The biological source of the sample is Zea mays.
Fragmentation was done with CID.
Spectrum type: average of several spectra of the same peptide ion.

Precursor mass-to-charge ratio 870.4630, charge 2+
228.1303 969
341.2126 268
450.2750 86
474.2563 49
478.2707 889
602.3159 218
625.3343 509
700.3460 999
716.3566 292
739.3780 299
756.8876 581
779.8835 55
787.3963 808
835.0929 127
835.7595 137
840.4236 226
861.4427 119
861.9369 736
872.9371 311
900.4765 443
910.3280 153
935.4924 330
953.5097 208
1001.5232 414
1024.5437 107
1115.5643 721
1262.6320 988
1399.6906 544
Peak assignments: 228.1303 [b2] | 341.2126 [b3] | 450.2750 [a4] | 474.2563 [y4] | 478.2707 [b4] | 602.3159 [y5] | 625.3343 [b5] | 700.3460 [y12++] | 716.3566 [y6] | 739.3780 [b6] | 756.8876 [y13++] | 787.3963 [y7] | 840.4236 [b7] | 861.4427 [precursor-H2O++] | 861.9369 [precursor-NH3++] | 900.4765 [y8] | 935.4924 [b8-H2O] | 953.5097 [b8] | 1001.5232 [y9] | 1024.5437 [b9] | 1115.5643 [y10] | 1262.6320 [y11] | 1399.6906 [y12]
Possible sequences:
- NIIHFNTLANQAVER | almost certain
Mods: none; Source protein: V-type proton ATPase catalytic subunit A (P49087); Residues: 484-498